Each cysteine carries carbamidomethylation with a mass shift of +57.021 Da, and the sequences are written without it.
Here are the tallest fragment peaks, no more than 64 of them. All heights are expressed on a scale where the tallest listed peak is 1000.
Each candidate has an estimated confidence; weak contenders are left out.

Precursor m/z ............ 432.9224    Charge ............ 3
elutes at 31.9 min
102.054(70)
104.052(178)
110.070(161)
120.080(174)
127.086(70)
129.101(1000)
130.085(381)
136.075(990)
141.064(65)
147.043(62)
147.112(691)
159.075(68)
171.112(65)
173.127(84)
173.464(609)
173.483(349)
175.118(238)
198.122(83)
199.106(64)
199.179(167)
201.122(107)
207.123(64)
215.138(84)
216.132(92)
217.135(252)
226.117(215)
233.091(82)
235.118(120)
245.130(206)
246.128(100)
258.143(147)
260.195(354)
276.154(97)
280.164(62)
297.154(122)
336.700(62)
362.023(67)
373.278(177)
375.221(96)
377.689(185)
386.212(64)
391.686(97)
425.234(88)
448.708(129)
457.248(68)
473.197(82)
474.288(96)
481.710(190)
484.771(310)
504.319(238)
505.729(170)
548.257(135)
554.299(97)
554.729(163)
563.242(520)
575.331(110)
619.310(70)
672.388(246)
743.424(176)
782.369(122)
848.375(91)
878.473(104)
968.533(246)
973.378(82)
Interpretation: LSKPQAPTVVEK (0.99)
Matched intensity: 34%
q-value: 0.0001
Ion assignments:
y1: 147.112
y2: 276.154
y3: 375.221
y4: 474.288
y5: 575.331
y6: 672.388
y6^2: 336.700
y7: 743.424
y9: 968.533
y9^2: 484.771
b2: 201.122
y1-18: 129.101
y1-17: 130.085
y2-18: 258.143
a2: 173.127
internal PQA: 297.154
imm E: 102.054

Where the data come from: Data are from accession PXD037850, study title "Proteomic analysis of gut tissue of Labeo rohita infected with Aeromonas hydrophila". Sample: Labeo rohita. Conditions of this sample: material: intestine tissue; treatment: vehicle (PBS injection); time: 48 hours post infection. Protease: trypsin. MS2 spectra: HCD, acquired on Orbitrap Fusion.